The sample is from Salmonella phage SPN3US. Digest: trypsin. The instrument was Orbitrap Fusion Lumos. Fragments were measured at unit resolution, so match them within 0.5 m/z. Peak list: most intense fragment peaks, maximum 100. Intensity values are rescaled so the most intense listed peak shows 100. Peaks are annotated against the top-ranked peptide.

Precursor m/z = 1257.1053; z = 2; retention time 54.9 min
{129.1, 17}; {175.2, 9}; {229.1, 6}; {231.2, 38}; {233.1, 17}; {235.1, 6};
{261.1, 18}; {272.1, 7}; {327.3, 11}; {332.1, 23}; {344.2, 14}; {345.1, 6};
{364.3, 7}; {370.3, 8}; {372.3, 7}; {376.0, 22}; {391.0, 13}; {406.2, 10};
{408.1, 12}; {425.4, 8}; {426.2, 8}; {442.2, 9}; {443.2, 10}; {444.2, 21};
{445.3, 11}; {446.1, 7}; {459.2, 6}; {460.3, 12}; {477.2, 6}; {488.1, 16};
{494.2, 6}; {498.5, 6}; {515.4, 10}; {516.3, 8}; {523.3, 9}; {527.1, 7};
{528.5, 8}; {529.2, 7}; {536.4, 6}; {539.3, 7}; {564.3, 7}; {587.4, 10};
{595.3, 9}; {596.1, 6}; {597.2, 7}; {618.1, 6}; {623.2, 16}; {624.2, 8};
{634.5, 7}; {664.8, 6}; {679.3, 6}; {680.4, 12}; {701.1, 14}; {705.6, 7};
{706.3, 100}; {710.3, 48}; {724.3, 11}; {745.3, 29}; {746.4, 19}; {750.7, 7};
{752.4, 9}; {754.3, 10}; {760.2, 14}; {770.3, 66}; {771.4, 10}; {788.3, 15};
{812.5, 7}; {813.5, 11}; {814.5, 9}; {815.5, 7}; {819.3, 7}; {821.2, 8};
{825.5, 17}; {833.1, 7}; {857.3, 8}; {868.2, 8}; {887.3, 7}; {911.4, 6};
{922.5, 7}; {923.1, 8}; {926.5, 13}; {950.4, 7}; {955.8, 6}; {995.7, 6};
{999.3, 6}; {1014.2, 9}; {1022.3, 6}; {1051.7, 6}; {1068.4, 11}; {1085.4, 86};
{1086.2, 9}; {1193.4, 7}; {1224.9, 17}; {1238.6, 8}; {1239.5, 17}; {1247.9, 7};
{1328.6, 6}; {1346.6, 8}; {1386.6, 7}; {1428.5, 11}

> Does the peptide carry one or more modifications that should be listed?
Yes. Mods: oxidation on M3.

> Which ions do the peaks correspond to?
y3 (332.1); y4 (460.3); y5 (623.2); y6 (710.3); y7 (825.5); y9 (1085.4); y12 (1386.6); b2 (261.1); b3 (408.1); b4 (523.3); b6 (788.3); b12 (1428.5); y1-H2O (129.1); y4-H2O (442.2); y9-NH3 (1068.4); b6-H2O (770.3); b7-NH3 (868.2); a2 (233.1); a6 (760.2); y5 isotope (624.2); y9 isotope (1086.2)

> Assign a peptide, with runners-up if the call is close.
1. FIM(ox)DKHPEITTVPYDSYQNAK	very strong, 99%